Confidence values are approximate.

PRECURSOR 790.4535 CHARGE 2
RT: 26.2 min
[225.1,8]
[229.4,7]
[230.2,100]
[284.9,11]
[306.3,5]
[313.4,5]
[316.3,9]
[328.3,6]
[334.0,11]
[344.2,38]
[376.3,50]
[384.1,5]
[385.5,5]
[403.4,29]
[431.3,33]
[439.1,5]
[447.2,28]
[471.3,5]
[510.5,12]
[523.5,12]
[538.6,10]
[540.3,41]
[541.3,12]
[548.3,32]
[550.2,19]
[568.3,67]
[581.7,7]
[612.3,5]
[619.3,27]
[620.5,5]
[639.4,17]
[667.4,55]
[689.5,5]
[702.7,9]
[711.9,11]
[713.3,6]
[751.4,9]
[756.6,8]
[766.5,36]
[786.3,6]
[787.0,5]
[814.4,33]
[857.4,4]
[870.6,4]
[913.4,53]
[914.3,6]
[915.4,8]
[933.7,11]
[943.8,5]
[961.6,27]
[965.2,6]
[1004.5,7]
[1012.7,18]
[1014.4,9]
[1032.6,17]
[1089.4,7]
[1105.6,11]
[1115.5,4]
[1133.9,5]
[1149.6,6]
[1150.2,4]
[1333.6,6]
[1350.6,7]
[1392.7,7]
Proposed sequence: [TMT6plex]-NSHVFFATAK[TMT6plex]
ID confidence: 99%
Mods: a TMT 6/10/11-plex tag on the N-terminus and a TMT 6/10/11-plex tag on K10
Formula: C68[13C]8H116N16[15N]2O18
Calculated monoisotopic mass: 1578.8924 Da
Precursor mass error: +0.0 ppm
Backbone bonds with an ion: 9 of 9
Order not shown by the fragments: none
Fragment ions: 316.3 = a1, 344.2 = b1, 376.3 = y1, 403.4 = a2, 431.3 = b2, 447.2 = y2, 540.3 = a3, 548.3 = y3, 550.2 = b3-H2O, 568.3 = b3, 619.3 = y4, 620.5 = y4 isotope, 639.4 = a4, 667.4 = b4, 766.5 = y5, 814.4 = b5, 913.4 = y6, 914.3 = y6 isotope, 961.6 = b6, 1012.7 = y7, 1014.4 = b7-H2O, 1032.6 = b7, 1105.6 = a8, 1115.5 = b8-H2O, 1149.6 = y8

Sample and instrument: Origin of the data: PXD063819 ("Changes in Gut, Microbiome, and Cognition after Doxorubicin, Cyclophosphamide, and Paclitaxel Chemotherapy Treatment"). Species of origin: Mus musculus. The digest was prepared with trypsin. Measured on Orbitrap Eclipse. Fragment tolerance: 0.5 m/z.